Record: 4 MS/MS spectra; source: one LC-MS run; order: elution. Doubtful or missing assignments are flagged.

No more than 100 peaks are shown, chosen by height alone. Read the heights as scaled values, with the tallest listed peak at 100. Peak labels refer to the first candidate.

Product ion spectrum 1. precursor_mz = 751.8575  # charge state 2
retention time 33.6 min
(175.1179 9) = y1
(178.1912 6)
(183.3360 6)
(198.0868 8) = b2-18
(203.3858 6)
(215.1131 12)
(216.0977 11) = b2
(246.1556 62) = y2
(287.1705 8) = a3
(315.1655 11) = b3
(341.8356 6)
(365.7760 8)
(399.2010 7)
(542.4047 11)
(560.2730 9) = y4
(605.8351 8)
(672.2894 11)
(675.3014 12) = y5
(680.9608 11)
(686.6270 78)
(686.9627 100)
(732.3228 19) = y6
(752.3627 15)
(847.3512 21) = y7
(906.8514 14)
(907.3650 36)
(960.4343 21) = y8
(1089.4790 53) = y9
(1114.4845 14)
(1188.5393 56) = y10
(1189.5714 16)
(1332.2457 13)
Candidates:
#1 NTVVELDGDE[+57.0215]QAR: likely
#2 NTVVELDGD[+57.0215]EQAR: long shot
Neutral mass: 1501.700 Da

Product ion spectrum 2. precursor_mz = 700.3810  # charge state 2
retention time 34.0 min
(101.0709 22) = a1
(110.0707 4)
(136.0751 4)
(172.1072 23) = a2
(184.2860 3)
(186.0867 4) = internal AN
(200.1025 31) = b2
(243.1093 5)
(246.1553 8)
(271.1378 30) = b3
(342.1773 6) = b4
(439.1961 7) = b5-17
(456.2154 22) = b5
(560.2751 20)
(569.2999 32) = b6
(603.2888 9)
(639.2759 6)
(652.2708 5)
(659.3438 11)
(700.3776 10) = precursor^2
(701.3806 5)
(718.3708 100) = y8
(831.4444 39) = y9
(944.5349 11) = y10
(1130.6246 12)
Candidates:
#1 [+57.0215]-AAAANIIPSSTGAAK: toss-up
Neutral mass: 1398.747 Da

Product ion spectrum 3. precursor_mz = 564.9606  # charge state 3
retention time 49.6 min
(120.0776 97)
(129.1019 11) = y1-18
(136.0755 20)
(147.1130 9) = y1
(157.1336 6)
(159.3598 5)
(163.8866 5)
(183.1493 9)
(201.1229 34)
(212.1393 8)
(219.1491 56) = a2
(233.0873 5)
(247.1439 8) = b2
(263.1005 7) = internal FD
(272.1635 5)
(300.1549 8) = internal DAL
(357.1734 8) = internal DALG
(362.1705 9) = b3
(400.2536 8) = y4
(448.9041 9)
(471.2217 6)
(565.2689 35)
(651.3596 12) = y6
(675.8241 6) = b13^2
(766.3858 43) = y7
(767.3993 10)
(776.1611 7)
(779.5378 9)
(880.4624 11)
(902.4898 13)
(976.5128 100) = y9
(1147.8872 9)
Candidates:
#1 VFDALGNPIDGH[+57.0215]GPVK: likely
Neutral mass: 1691.860 Da

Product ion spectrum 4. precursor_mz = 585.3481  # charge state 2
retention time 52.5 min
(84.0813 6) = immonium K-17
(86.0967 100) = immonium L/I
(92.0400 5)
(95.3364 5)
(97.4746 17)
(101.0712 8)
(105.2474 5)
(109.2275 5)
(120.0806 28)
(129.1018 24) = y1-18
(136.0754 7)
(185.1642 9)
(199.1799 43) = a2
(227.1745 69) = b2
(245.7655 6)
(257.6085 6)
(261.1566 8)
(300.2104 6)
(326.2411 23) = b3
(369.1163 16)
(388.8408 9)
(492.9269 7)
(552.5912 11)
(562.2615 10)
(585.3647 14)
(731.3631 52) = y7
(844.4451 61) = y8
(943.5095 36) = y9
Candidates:
#1 ILVLGLD[+57.0215]NAGK: long shot
Neutral mass: 1168.682 Da

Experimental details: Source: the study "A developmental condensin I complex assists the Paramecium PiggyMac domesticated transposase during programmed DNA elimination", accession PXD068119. Organism of origin: Paramecium tetraurelia. The study asks how the Paramecium PiggyMac (Pgm) domesticated transposase and its PgmL partners are targeted during programmed DNA elimination. Proximity labelling proteomes of Pgm and PgmL4a revealed condensin I subunits, and immunoprecipitations of a developmental condensin tested its physical links to the cleavage machinery. The digesting enzyme was trypsin. Measured on timsTOF Pro 2.